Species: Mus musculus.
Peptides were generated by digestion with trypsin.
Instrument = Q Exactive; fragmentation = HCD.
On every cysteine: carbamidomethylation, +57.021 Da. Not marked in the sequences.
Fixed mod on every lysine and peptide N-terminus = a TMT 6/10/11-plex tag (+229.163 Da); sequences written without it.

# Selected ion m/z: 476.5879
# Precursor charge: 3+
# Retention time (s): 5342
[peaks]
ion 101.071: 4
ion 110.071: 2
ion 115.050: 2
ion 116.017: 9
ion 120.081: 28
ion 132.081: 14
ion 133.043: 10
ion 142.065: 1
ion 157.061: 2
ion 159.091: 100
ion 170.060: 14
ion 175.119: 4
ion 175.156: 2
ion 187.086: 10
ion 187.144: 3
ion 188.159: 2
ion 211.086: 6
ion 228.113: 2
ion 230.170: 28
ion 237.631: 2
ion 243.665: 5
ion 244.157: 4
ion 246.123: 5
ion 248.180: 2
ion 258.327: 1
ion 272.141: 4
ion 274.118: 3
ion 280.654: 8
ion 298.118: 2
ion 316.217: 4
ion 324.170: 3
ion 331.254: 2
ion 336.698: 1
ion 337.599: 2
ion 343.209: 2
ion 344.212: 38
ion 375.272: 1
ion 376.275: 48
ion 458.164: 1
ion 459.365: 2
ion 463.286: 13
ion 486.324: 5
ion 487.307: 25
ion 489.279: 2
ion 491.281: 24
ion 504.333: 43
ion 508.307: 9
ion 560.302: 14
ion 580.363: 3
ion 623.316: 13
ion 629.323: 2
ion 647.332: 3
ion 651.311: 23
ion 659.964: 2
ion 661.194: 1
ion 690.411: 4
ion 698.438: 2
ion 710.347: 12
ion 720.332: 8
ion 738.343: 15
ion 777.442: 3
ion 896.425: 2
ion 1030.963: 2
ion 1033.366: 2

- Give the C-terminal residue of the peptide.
  Residue: lysine (K).

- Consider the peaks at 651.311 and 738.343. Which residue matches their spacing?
  Observed 87.032, residue mass 87.032, matched to serine (S).

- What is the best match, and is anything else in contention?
  NFCSWQK [confident, 99%]

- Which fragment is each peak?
  376.275 y(1) +K; 504.333 y(2) +Q; 690.411 y(3) +W; 777.442 y(4) +S; 344.212 b(1) +N; 491.281 b(2) +F; 651.311 b(3) +C; 738.343 b(4) +S; 486.324 y(2)-H2O; 487.307 y(2)-NH3; 244.157 y(2)-NH3++; 720.332 b(4)-H2O; 316.217 a(1); 463.286 a(2); 623.316 a(3); 710.347 a(4); 246.123 int SW-CO; 274.118 int SW; 101.071 immonium Q; 120.081 immonium F; 133.043 immonium C(cam); 159.091 immonium W; 230.170 intact tag

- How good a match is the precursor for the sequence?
  The expected m/z is 476.5884, making the error -1.0 ppm.

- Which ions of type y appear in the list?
  y1, y2, y3 and y4.

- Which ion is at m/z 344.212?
  The peak at m/z 344.212 is assigned to b(1), which represents the first residue (N), charge 1+.

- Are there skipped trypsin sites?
  Missed sites: 0.